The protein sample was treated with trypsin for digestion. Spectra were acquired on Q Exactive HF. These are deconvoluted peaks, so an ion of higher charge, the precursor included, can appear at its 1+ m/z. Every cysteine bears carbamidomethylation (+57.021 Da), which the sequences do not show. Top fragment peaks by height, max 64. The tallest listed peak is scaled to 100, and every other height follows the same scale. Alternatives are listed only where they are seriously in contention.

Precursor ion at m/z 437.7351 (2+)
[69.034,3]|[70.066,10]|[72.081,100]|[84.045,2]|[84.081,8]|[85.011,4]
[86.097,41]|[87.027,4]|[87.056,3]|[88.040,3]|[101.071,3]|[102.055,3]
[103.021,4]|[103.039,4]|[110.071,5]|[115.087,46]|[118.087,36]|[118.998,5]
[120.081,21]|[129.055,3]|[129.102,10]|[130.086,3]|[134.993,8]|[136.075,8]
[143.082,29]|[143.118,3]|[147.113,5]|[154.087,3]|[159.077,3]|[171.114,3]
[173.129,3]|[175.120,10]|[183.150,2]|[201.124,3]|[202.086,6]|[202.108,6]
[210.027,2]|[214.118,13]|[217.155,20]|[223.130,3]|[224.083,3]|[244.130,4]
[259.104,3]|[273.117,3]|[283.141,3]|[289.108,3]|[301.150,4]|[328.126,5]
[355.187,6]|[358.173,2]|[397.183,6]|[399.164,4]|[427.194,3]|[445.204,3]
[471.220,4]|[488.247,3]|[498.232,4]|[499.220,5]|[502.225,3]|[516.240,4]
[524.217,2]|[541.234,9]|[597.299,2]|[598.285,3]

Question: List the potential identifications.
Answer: [Carbamyl]-VASNSGVVV
Conf.: probable

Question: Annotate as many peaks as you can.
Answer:
  118.087 y1
  217.155 y2
  143.082 b1
  214.118 b2
  301.150 b3
  502.225 b5
  283.141 b3-H2O
  397.183 b4-H2O
  541.234 b6-H2O
  115.087 a1
  159.077 internal AS
  244.130 internal SGV
  259.104 internal NSG
  273.117 internal ASN
  358.173 internal NSGV
  72.081 immonium V
  87.056 immonium N

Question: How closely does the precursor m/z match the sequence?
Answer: The calculated m/z equals 437.7351; accordingly, the error equals +0.1 ppm.

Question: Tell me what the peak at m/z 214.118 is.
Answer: The ion at m/z 214.118 is b2, corresponding to the first 2 residues (VA), charge 1+.

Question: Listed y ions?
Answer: y1 and y2.

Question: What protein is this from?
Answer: Large ribosomal subunit protein uL14A (RPL23A, P0CX41, Saccharomyces cerevisiae), residues 129 to 137.